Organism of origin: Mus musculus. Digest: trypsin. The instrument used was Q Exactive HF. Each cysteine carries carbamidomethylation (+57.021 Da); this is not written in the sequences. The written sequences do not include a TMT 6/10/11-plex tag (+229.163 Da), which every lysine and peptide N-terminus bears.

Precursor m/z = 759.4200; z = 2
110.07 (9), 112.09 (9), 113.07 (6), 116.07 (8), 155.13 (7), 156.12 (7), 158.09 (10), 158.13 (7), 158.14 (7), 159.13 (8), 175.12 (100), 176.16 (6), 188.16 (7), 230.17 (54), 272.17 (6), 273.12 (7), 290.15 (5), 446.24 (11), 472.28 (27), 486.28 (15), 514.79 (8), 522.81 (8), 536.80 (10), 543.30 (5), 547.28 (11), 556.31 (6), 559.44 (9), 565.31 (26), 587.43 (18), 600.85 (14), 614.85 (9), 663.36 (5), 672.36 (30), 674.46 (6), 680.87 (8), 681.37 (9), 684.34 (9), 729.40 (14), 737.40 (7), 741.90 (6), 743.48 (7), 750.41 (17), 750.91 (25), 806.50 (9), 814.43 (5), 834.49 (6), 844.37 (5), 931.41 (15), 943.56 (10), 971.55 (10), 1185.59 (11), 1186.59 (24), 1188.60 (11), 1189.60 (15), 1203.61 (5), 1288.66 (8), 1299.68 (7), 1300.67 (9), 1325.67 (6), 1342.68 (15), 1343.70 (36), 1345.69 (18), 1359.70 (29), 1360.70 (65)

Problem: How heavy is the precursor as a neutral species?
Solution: Result 1516.825 Da; calc: (m/z − 1.00728) × 2.

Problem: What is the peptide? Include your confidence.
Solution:
1. KSCHTGVDR (confidence 0.99)

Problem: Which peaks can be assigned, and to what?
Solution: 175.12: y1 | 290.15: y2 | 446.24: y4 | 547.28: y5 | 684.34: y6 | 844.37: y7 | 931.41: y8 | 587.43: b1 | 674.46: b2 | 834.49: b3 | 971.55: b4 | 486.28: b4^2+ | 536.80: b5^2+ | 565.31: b6^2+ | 614.85: b7^2+ | 672.36: b8^2+ | 158.09: y1-NH3 | 273.12: y2-NH3 | 556.31: b6-H2O^2+ | 663.36: b8-H2O^2+ | 559.44: a1 | 806.50: a3 | 943.56: a4 | 750.41: precursor-H2O^2+ | 750.91: precursor-NH3^2+ | 110.07: immonium H | 112.09: immonium R-NH3 | 230.17: tag ion

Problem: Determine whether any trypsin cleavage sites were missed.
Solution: 1 left uncut: after K1.

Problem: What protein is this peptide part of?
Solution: Serotransferrin (Tf, Q921I1), residues 470 to 478; it is shared, with other genes numbering 1.